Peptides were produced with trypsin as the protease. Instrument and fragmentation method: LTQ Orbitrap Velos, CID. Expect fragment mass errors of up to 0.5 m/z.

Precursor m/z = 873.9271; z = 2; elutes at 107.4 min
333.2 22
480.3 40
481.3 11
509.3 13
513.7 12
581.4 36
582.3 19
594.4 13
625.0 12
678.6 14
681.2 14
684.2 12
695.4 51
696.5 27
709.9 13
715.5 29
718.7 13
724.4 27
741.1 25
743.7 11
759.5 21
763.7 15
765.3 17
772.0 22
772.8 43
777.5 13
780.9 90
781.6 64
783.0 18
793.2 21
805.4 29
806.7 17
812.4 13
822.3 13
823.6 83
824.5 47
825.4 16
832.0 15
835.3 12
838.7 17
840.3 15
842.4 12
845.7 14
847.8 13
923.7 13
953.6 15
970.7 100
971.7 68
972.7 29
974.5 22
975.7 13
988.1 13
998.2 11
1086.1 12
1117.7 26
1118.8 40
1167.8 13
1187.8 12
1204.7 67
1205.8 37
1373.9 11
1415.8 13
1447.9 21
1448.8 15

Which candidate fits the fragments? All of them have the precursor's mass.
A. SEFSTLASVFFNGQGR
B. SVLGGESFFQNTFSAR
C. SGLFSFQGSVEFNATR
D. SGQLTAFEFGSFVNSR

SVLGGESFFQNTFSAR, candidate B. How many b and y ions does each candidate match? 3 for A, 12 for B, 2 for C and 1 for D.

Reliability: confident
Marked peaks: y3 = 333.2 | y4 = 480.3 | y4 13C = 481.3 | y5 = 581.4 | y6 = 695.4 | y6 13C = 696.5 | y13++ = 724.4 | b8-H2O = 759.5 | b8 = 777.5 | y14++ = 780.9 | y7-H2O = 805.4 | y7 = 823.6 | y7 13C = 824.5 | y8-NH3 = 953.6 | y8 = 970.7 | y8 13C = 971.7 | y9 = 1117.7 | y10-NH3 = 1187.8 | y10 = 1204.7 | y10 13C = 1205.8 | y12-NH3 = 1373.9 | y13 = 1447.9 | y13 13C = 1448.8